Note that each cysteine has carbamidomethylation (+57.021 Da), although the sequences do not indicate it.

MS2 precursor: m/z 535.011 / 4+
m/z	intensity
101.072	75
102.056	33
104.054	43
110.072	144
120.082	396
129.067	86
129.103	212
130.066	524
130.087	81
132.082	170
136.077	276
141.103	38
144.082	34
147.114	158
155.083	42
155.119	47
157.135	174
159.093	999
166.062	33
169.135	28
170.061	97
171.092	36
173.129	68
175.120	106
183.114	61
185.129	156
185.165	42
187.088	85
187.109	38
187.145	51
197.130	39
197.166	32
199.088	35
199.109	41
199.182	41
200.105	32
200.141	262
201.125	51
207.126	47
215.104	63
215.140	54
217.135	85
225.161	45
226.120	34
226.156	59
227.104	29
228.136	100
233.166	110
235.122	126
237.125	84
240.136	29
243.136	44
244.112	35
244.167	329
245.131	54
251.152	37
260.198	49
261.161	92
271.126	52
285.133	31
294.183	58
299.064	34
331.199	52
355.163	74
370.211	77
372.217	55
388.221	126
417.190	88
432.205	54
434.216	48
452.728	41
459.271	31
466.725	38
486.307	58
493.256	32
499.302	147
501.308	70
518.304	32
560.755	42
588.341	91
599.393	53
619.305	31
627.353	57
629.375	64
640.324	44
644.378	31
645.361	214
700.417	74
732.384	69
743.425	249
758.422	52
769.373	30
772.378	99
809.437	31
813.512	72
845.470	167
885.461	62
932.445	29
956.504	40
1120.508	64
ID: AGAPHPHTYMGWWGSLGSPK
Posterior probability: 99%
Calculated mass: 2136.0000 Da | Share of listed intensity explained: 39% | Protein: Cytochrome b-c1 complex subunit 8, mitochondrial (QCR8, A0A1D8PHA2) | Location: 2-21 | Order not shown by the fragments: A1-G2, P4-H5, P6-T8
Peaks accounted for: 101.072 -> a2+, 104.054 -> immonium M, 110.072 -> immonium H, 129.067 -> b2+, 129.103 -> y1-H2O+, 130.087 -> y1-NH3+, 136.077 -> immonium Y, 147.114 -> y1+, 159.093 -> immonium W, 200.105 -> b3+, 226.120 -> int. GAP, 226.156 -> y2-H2O+, 244.167 -> y2+, 251.152 -> y5++, 331.199 -> y3+, 355.163 -> b10+++, 370.211 -> y4-H2O+, 388.221 -> y4+, 434.216 -> b5+, 466.725 -> b9++, 501.308 -> y5+, 560.755 -> b11++, 588.341 -> y6+, 627.353 -> y7-H2O+, 645.361 -> y7+, 769.373 -> b8+, 932.445 -> b9+, 1120.508 -> b11+

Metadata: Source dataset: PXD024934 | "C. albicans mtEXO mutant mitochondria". Taxonomy: Candida albicans. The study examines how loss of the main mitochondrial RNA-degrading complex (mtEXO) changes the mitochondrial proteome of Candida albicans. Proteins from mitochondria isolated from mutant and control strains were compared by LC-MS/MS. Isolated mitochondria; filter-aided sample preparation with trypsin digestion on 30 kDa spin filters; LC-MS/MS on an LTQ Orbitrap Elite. The sample: material: isolated mitochondria; extract: FASP trypsin digest. The proteins underwent trypsin digestion. Acquired on LTQ Orbitrap Elite with HCD.